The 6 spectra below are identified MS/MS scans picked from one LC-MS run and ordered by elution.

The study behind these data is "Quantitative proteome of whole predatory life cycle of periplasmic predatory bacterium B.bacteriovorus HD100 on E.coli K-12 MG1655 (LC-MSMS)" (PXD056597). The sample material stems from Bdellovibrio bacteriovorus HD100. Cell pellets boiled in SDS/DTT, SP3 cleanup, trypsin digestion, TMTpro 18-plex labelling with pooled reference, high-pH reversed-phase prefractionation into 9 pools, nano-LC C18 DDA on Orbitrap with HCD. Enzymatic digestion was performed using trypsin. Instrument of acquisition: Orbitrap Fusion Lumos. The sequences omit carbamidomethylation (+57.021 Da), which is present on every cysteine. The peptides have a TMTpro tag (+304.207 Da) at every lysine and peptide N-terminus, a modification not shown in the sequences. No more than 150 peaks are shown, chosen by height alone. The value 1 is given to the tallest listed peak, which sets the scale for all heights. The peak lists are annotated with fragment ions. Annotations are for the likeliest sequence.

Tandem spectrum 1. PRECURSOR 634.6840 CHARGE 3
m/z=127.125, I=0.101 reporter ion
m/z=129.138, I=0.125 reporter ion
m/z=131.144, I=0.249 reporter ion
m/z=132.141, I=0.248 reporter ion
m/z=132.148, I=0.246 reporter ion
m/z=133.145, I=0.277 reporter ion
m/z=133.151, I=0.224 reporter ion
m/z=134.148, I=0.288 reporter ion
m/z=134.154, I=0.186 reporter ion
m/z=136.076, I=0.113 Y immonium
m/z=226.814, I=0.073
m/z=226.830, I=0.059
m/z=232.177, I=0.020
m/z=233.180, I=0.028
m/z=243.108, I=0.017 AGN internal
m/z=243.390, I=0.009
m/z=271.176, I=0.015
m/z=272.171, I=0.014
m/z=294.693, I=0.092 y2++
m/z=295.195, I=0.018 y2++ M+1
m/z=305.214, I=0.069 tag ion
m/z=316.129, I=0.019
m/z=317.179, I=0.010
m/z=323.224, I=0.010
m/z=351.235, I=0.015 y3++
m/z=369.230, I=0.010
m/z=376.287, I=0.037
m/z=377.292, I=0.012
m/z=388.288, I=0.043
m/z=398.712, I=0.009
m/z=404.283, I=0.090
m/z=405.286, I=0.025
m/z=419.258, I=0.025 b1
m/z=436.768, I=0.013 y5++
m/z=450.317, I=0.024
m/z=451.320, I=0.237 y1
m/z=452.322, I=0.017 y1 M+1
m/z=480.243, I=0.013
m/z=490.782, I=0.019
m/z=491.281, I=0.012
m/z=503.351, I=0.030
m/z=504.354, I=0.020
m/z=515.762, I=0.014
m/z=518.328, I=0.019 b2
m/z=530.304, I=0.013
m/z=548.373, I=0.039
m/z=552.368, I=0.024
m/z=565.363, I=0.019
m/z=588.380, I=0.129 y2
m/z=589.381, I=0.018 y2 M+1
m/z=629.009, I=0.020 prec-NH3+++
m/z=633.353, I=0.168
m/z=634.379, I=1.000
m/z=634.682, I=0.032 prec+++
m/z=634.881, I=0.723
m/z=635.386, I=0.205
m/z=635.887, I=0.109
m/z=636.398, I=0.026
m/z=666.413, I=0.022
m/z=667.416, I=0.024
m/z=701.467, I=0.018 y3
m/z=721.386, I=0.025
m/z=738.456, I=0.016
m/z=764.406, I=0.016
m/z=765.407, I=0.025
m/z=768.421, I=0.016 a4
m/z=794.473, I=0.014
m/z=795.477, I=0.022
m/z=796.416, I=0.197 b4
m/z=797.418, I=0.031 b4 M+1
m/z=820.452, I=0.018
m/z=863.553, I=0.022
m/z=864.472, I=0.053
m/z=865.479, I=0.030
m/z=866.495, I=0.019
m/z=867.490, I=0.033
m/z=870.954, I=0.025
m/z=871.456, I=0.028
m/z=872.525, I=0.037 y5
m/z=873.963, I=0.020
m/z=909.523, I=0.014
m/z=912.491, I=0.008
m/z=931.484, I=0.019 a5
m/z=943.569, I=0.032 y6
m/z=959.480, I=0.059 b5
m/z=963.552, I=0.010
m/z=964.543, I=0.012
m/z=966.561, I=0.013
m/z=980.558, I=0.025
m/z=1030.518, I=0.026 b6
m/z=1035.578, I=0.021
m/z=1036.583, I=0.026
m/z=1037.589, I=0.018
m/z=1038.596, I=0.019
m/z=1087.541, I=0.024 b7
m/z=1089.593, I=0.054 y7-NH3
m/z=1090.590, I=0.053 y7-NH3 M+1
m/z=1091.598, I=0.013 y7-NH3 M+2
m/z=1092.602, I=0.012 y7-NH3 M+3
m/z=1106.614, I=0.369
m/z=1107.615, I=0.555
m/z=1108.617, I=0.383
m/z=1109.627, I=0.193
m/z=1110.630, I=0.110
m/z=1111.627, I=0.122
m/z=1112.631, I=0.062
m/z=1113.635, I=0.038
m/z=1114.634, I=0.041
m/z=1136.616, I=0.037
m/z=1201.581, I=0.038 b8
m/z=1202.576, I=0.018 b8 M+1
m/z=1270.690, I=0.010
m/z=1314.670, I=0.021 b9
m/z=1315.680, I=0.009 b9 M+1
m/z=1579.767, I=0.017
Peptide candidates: {"NVDYYAGNLHK": "confident, 99%"}
Calculated mass: 1901.0292 Da
Precursor error: +0.5 ppm
Cleavages seen: 9 of 10
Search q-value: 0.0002
Species: Bdellovibrio bacteriovorus
Residues whose order the peaks leave open: D3-Y4

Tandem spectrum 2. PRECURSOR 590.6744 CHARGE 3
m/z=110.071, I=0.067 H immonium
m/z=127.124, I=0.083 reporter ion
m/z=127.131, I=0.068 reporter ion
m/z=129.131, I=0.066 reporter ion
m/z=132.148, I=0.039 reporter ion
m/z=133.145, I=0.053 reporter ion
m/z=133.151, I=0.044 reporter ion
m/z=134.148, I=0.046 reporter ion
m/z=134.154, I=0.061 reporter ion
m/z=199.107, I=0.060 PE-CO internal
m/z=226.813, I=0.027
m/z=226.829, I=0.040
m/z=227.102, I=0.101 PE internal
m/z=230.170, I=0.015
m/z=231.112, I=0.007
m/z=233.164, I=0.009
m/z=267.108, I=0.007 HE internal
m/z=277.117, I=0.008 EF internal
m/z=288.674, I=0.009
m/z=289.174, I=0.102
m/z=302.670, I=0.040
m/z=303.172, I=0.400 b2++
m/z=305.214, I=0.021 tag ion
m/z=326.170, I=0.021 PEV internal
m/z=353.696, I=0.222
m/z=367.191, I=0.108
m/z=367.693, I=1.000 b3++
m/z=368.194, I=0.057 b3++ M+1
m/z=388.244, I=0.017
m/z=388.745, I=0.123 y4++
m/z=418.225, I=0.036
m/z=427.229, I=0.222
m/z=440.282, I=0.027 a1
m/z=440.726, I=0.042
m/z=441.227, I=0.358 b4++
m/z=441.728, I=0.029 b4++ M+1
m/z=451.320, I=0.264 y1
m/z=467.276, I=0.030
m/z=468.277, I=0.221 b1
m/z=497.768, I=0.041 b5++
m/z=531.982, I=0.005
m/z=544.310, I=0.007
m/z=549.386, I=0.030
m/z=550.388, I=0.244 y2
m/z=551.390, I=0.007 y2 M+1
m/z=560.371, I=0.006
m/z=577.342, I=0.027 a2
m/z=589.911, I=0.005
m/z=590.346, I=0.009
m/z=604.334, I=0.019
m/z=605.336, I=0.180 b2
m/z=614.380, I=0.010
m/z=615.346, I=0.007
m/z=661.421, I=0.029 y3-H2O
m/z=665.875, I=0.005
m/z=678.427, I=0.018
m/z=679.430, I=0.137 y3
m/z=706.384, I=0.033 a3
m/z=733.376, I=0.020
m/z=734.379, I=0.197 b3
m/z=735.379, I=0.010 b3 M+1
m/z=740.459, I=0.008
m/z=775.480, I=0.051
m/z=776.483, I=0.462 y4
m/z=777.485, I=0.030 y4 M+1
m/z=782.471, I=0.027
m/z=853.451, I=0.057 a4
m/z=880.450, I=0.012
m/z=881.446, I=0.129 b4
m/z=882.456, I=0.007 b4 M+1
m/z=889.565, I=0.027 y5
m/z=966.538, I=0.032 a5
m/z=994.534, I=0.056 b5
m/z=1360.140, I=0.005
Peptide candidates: {"YHEFLPEVK": "confident, 99%"}
Calculated mass: 1769.0009 Da
Precursor error: +0.3 ppm
Cleavages seen: 8 of 8
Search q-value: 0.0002
Species: Bdellovibrio bacteriovorus
Residues whose order the peaks leave open: none

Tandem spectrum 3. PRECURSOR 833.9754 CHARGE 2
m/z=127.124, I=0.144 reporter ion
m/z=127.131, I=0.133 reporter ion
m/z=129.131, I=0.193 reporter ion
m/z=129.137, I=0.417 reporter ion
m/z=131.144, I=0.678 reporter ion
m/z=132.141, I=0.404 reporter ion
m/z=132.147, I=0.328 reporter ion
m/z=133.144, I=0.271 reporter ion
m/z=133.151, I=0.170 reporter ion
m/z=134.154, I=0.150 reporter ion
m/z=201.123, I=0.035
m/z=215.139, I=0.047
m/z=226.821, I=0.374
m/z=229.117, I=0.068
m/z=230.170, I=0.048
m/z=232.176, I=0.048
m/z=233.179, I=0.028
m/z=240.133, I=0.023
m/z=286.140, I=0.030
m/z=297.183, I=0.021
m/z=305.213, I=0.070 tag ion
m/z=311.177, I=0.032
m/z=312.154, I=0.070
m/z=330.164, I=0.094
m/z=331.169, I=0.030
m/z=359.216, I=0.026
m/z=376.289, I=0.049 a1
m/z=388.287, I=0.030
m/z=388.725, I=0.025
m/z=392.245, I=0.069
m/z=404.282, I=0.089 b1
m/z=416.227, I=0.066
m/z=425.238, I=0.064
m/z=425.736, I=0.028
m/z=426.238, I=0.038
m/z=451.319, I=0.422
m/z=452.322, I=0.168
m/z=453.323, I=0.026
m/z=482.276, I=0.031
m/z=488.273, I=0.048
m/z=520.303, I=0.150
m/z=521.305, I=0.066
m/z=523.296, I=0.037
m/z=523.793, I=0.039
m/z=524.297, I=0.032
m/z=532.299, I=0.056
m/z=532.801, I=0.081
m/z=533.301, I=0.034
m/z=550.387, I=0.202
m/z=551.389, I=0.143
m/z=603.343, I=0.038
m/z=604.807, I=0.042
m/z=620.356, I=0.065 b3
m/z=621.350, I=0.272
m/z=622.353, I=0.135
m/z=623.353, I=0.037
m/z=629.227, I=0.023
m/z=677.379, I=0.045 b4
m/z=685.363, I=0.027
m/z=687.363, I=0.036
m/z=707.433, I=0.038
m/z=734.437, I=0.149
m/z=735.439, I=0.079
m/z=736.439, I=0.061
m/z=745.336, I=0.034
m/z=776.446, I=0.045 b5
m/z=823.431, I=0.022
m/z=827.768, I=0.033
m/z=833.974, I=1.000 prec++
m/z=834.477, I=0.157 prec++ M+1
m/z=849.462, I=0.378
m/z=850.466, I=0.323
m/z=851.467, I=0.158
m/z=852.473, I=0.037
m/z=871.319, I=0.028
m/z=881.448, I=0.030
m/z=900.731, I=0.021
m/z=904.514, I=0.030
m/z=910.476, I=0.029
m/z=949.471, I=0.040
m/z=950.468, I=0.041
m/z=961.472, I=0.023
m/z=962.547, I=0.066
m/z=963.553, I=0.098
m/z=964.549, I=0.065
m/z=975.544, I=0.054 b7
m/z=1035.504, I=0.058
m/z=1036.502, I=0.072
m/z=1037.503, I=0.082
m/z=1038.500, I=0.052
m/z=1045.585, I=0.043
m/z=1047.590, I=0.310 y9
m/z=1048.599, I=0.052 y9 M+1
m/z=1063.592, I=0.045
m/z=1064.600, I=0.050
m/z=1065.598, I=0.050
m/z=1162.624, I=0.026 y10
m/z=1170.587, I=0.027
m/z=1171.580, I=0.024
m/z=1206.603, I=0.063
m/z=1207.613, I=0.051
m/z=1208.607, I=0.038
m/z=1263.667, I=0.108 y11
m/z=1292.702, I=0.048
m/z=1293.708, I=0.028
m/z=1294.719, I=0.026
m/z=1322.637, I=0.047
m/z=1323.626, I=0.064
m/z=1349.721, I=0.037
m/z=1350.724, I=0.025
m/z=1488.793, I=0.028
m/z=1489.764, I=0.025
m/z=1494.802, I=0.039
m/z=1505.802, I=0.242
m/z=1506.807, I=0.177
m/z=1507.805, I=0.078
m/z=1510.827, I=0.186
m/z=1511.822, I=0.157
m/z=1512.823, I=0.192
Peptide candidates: {"VTDGVQALQYLR": "fairly confident, 90%"}
Calculated mass: 1665.9375 Da
Precursor error: -0.7 ppm
Cleavages seen: 6 of 11
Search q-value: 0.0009
Species: Bdellovibrio bacteriovorus
Residues whose order the peaks leave open: Q6-A7, L8-R12

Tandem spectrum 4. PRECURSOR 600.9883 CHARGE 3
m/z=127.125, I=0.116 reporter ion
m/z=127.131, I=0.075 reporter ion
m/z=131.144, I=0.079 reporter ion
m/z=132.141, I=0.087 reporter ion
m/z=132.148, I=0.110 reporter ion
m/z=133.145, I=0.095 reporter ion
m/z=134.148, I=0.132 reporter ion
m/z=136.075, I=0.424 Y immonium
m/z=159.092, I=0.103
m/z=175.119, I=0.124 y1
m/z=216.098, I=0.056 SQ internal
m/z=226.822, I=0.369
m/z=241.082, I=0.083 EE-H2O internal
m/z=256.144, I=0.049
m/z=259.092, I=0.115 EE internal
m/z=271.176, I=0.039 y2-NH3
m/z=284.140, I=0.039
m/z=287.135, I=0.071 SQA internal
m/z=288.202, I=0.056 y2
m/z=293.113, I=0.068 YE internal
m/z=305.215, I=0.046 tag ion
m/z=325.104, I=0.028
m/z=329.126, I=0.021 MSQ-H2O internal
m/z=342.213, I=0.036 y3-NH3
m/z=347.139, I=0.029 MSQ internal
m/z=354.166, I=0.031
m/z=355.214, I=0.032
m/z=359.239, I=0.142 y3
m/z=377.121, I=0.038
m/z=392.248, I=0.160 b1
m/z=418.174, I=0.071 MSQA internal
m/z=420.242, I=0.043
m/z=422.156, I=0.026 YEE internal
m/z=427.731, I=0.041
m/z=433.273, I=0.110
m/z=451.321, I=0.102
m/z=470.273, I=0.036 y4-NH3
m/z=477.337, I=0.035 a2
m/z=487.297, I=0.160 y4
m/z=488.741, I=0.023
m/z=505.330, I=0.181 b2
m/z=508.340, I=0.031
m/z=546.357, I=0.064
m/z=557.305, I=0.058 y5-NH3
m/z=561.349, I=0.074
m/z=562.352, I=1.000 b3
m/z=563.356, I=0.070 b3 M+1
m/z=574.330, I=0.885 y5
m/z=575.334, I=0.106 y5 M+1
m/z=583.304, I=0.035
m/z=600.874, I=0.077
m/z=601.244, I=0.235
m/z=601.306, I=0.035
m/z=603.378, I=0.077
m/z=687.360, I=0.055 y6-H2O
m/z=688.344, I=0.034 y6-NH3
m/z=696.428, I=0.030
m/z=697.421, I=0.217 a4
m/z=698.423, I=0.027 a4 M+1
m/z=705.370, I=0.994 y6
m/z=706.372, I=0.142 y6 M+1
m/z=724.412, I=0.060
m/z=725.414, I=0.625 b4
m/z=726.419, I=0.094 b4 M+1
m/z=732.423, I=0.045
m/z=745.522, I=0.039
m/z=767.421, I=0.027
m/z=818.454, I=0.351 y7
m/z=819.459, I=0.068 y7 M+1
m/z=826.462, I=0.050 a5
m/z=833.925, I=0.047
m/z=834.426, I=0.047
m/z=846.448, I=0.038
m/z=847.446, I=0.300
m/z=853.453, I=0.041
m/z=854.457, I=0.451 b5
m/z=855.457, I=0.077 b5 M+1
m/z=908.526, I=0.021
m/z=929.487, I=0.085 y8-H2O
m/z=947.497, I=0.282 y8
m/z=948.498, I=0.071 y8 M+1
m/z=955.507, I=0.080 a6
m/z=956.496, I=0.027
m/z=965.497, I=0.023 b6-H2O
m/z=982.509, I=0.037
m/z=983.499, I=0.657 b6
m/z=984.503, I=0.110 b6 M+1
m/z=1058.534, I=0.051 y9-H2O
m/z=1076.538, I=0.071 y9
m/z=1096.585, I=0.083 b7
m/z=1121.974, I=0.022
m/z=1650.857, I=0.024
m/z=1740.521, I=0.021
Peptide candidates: {"SLGYEELMSQALR": "confident, 99%"}
Calculated mass: 1799.9412 Da
Precursor error: +1.0 ppm
Cleavages seen: 12 of 12
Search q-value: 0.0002
Species: Bdellovibrio bacteriovorus
Residues whose order the peaks leave open: none

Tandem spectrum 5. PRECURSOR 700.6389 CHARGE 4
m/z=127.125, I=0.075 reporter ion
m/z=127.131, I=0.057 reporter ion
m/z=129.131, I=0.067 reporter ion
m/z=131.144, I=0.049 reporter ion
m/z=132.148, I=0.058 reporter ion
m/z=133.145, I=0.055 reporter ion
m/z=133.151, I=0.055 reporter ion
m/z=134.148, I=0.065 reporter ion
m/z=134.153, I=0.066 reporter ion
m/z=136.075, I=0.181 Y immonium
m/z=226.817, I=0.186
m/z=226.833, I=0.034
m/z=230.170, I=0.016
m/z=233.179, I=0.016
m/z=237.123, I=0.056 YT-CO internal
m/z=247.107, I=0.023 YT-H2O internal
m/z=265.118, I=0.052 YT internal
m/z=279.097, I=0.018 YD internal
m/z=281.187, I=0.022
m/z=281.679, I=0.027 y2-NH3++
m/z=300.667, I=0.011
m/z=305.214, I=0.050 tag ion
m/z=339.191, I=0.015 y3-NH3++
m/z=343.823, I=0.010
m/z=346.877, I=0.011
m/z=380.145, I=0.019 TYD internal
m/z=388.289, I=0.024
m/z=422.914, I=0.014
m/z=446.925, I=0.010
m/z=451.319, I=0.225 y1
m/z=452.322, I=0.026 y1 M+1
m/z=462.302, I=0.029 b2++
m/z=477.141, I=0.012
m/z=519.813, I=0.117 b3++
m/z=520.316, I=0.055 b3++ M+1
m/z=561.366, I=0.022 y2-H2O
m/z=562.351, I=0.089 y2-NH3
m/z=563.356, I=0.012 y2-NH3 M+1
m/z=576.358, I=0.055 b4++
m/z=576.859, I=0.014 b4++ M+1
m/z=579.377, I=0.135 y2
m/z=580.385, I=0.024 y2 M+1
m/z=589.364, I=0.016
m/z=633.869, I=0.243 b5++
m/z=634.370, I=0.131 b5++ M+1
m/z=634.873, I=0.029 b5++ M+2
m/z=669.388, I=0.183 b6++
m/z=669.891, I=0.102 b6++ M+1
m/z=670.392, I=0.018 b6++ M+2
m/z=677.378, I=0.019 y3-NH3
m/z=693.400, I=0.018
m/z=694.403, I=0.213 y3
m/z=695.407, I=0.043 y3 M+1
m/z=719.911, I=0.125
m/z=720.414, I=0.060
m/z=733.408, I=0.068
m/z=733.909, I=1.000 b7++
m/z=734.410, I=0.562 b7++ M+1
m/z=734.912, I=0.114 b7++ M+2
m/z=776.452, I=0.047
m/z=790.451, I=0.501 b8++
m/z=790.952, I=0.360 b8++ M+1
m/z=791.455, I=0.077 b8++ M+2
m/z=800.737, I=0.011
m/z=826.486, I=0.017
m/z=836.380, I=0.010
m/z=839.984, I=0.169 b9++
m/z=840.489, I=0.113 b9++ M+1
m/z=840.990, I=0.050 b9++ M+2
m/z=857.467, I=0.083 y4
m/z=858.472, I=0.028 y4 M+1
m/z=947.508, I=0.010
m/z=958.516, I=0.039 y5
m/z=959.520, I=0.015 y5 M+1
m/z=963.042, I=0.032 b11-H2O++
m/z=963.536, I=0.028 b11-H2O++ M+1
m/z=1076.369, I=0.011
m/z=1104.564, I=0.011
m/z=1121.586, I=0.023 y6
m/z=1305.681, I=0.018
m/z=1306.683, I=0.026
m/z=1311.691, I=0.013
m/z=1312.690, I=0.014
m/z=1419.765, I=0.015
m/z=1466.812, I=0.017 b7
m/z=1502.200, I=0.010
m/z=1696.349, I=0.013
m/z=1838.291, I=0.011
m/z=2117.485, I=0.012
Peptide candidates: {"WKDLDAEIVYTYDQK": "confident, 99%"}
Calculated mass: 2798.5312 Da
Precursor error: -1.7 ppm
Cleavages seen: 13 of 14
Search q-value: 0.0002
Species: Bdellovibrio bacteriovorus
Residues whose order the peaks leave open: W1-K2

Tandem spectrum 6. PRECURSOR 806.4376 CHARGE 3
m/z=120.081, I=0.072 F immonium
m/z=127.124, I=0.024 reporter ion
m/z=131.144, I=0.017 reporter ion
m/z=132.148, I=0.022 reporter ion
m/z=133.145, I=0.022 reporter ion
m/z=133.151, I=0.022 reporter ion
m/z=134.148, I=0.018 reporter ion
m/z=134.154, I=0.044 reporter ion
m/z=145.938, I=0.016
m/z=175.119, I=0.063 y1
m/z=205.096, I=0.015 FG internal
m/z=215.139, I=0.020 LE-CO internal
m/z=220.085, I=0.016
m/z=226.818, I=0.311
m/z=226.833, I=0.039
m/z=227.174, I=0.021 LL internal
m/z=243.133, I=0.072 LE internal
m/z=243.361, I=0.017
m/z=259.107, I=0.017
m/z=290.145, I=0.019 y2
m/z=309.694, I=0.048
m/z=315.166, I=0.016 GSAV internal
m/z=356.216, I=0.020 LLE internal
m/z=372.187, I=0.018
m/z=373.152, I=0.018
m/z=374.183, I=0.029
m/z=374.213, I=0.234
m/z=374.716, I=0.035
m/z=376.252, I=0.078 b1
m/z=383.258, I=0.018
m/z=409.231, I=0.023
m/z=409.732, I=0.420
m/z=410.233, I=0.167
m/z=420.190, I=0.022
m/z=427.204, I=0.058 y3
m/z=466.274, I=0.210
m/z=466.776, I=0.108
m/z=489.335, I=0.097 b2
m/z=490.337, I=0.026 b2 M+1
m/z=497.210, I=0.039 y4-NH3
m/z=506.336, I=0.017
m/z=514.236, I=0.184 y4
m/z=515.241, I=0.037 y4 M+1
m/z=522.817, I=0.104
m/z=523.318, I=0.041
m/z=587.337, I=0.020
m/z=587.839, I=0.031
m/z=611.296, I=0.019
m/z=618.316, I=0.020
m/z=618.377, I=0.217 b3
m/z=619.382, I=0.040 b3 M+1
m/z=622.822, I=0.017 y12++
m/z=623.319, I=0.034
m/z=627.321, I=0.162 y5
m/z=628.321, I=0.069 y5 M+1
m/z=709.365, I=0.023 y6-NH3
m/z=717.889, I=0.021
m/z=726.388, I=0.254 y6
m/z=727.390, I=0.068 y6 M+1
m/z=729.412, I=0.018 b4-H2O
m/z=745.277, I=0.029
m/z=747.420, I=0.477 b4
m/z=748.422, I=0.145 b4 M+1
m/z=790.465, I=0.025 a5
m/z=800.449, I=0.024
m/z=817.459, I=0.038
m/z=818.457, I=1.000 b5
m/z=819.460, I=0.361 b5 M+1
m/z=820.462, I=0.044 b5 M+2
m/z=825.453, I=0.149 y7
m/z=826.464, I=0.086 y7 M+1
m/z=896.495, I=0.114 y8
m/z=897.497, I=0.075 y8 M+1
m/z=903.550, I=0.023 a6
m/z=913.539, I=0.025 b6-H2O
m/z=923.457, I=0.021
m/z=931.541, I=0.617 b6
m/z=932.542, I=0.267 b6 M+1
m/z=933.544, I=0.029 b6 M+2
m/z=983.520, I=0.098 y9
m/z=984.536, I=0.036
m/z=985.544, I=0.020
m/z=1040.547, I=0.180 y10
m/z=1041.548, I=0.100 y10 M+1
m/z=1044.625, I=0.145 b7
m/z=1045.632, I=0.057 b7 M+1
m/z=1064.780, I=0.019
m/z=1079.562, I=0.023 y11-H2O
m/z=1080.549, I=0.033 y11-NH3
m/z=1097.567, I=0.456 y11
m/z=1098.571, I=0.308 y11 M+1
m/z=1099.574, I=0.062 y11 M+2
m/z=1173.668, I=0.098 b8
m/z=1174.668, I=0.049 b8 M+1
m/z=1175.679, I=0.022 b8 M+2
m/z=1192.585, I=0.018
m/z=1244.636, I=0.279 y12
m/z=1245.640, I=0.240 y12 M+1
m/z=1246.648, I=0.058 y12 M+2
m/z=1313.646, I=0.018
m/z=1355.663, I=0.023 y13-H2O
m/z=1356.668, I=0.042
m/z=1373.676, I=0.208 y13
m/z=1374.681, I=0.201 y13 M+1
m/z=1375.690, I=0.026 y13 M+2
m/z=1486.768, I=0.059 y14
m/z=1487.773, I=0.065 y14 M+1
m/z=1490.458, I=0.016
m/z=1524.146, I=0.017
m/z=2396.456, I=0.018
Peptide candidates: {"ALEEALLEFGGSAVVISHDR": "confident, 99%"}
Calculated mass: 2416.2923 Da
Precursor error: -0.5 ppm
Cleavages seen: 19 of 19
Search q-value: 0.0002
Species: Bdellovibrio bacteriovorus
Residues whose order the peaks leave open: none